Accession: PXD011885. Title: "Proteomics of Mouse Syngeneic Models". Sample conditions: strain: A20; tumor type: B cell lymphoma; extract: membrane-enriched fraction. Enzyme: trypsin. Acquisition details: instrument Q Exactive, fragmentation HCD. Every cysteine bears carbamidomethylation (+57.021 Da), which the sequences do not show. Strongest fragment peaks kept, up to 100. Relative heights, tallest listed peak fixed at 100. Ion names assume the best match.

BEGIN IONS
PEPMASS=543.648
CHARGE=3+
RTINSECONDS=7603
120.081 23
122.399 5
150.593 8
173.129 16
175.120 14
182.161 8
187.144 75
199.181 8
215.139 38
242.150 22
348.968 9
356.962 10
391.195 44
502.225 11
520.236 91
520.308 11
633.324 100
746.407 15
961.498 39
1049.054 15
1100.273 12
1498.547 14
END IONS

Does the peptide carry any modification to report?
No, there is none to report.

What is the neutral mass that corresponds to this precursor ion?
1627.922 Da, from (m/z − 1.00728) × 3.

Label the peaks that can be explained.
- 633.324: y5
- 520.236: y4
- 187.144: a2
- 391.195: y3
- 961.498: y9
- 215.139: b2
- 242.150: LQ internal
- 746.407: y6
- 175.120: y1
- 502.225: y4-H2O

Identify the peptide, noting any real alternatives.
1. TLLQVLGGTLLESER (0.99)